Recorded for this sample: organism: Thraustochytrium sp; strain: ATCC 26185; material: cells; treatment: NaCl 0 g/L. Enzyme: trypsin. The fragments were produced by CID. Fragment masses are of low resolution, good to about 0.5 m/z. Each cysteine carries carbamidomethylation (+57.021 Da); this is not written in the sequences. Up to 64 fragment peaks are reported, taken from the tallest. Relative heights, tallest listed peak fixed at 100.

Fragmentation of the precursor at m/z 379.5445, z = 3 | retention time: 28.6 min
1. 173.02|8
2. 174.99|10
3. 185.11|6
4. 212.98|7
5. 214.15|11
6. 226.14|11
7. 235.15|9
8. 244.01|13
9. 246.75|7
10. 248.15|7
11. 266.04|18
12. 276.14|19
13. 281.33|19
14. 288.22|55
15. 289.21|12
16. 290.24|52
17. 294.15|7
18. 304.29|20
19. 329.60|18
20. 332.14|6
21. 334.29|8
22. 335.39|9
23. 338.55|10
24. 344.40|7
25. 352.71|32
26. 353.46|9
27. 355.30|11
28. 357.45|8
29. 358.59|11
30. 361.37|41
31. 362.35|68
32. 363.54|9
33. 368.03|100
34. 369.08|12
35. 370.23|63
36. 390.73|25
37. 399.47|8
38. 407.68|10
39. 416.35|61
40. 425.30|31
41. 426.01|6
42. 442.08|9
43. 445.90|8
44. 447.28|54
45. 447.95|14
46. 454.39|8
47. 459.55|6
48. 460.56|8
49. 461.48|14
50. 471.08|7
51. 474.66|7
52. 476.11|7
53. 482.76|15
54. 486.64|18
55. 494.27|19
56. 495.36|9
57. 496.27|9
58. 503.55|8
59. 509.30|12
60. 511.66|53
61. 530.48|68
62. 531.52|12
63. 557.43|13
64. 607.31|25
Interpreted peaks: 288.22 y2, 416.35 y3, 530.48 y4, 447.28 y7++, 482.76 y8++, 511.66 y9++, 173.02 b2, 494.27 b5, 607.31 b6, 304.29 b6++, 361.37 b7++, 425.30 b8++, 226.14 b3-H2O, 531.52 y4 13C
Peptide: N[Deamidated]GAHILNQLR (very strong, 98%)
Calculated monoisotopic mass: 1135.6098 Da; Mass error: +1.6 ppm; Explained intensity: 38%; Bond coverage: 7 of 9; Measured neutral mass: 1135.612 Da; Order taken from the database: H4-I5, L9-R10